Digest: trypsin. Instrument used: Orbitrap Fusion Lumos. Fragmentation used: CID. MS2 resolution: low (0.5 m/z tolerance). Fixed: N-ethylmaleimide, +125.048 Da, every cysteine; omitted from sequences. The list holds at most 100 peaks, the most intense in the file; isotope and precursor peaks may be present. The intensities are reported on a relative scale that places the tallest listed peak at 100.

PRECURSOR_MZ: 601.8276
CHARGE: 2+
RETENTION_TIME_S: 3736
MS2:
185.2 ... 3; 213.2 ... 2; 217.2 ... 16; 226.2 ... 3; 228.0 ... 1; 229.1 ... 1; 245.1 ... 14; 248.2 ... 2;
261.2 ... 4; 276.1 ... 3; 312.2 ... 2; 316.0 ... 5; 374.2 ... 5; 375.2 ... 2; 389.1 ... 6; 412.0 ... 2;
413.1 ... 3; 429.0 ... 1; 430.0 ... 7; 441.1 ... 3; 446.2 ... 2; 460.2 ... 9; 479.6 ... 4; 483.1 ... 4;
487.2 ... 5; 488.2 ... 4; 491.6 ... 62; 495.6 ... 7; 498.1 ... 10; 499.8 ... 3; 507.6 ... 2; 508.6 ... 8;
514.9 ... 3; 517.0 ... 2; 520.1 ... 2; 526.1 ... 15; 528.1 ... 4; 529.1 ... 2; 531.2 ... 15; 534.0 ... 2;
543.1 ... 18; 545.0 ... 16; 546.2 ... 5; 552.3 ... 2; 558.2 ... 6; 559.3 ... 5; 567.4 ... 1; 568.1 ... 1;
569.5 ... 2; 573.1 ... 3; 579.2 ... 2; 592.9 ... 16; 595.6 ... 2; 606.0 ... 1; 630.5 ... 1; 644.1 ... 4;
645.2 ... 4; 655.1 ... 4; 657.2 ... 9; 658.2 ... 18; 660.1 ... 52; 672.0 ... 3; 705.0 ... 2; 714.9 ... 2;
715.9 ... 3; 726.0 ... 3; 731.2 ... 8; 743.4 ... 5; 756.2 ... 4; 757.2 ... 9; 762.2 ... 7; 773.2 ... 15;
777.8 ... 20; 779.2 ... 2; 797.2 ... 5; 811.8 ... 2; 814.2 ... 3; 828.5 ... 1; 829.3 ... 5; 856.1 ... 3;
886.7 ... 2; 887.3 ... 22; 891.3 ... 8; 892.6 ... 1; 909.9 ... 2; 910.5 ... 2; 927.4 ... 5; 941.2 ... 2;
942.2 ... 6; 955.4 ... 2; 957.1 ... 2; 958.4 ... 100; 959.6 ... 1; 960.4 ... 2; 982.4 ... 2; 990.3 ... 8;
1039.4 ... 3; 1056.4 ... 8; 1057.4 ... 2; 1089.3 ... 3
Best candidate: LMANIEAALEK (firm, 99%)
Mods: none
Molecular formula: C52H91N13O17S
Monoisotopic mass: 1201.6377 Da
Explained intensity: 51%
Cleavages seen: 10 of 10
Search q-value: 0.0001
Precursor neutral mass: 1201.641 Da
Order not fixed by the main ion series: none
Assignments:
m/z 245.1: b2
m/z 276.1: y2
m/z 316.0: b3
m/z 389.1: y3
m/z 413.1: b4-NH3
m/z 430.0: b4
m/z 460.2: y4
m/z 479.6: y9^2
m/z 526.1: b5-NH3
m/z 531.2: y5
m/z 543.1: b5
m/z 545.0: y10^2
m/z 592.9: precursor-H2O^2
m/z 655.1: b6-NH3
m/z 660.1: y6
m/z 743.4: b7
m/z 773.2: y7
m/z 797.2: b8-NH3
m/z 814.2: b8
m/z 887.3: y8
m/z 927.4: b9
m/z 958.4: y9
m/z 959.6: y9 M+1
m/z 1039.4: b10-NH3
m/z 1056.4: b10
m/z 1057.4: b10 M+1